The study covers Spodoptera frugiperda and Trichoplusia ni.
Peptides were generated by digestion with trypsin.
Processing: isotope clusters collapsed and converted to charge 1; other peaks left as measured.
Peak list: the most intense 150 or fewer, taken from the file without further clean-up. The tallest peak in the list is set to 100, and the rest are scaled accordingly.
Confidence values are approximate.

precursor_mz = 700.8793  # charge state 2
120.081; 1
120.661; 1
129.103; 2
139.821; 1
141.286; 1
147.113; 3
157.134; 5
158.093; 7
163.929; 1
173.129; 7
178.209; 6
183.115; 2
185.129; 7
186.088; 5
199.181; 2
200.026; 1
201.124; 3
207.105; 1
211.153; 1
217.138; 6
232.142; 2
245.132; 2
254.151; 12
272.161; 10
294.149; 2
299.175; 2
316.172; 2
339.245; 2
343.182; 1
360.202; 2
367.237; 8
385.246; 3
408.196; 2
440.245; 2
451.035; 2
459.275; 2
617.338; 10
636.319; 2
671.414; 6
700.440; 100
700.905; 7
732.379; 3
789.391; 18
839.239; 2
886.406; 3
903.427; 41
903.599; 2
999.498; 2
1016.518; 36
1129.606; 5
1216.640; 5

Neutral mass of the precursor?
1399.744 Da, i.e. (m/z − 1.00728) × 2.

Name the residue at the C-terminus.
Arginine [R].

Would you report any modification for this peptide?
None.

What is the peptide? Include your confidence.
ALSILNGDSAVQGR
Posterior probability: 0.99

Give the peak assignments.
232.142 (y2); 360.202 (y3); 459.275 (y4); 617.338 (y6); 732.379 (y7); 789.391 (y8); 903.427 (y9); 1016.518 (y10); 1129.606 (y11); 1216.640 (y12); 185.129 (b2); 272.161 (b3); 385.246 (b4); 158.093 (y1-NH3); 886.406 (y9-NH3); 999.498 (y10-NH3); 254.151 (b3-H2O); 367.237 (b4-H2O); 157.134 (a2); 173.129 (int. LS-CO); 183.115 (int. LS-H2O); 186.088 (int. QG); 201.124 (int. LS); 299.175 (int. AVQ)

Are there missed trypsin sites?
None.

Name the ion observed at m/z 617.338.
m/z 617.338 is assigned as y6, that is, the last 6 residues (SAVQGR), charge 1+.

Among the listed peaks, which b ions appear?
b2, b3 and b4.

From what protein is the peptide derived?
Repressor of RNA polymerase III transcription MAF1 (LOC118273337, A0A2H1WWX4, Spodoptera frugiperda), residues 15 to 28 (shared; other genes: 1).